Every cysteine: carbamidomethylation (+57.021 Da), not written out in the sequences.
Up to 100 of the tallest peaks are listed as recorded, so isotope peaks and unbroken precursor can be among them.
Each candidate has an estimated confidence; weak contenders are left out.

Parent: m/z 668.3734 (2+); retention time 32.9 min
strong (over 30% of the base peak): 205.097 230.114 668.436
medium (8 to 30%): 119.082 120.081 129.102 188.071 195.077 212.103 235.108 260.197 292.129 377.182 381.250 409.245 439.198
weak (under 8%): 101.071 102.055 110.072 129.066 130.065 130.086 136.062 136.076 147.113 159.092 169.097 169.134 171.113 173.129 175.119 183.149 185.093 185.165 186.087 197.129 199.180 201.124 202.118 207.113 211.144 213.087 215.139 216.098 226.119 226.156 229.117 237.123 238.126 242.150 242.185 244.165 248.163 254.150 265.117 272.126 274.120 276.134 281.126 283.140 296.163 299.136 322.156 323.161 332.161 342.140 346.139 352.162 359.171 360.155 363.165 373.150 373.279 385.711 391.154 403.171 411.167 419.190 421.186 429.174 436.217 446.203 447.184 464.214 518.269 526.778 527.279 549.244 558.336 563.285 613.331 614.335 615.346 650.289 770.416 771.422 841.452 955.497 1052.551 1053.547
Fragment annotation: 381.250 b4 | 770.416 y7 | 1052.551 y10 | 526.778 y10++ | 101.071 imm. Q | 841.452 y8 | 175.119 y1 | 558.336 y5 | 955.497 y9 | 171.113 b2 | 771.422 y7 isotope | 1053.547 y10 isotope | 518.269 y10-NH3++ | 527.279 y10++ isotope | 385.711 y7++
Shortlist:
#1 IGLPNAPDLQAAR (moderate)
Observed mass: 1334.732 Da

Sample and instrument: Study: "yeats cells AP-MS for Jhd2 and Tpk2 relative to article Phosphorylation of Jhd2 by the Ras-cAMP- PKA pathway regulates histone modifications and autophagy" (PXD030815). Species of origin: Saccharomyces cerevisiae. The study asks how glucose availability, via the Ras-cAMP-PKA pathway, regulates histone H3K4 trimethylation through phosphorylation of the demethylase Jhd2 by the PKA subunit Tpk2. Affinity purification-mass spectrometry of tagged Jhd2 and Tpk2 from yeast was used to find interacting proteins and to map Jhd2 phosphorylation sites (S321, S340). Conditions of this sample: material: affinity-purified protein complexes from cell lysate; medium: YPD rich medium; time: grown to OD600 1.0; extract: anti-FLAG or IgG bead affinity purification, on-bead trypsin digest. Proteins were digested with trypsin. Acquisition details: instrument Q Exactive HF, fragmentation HCD.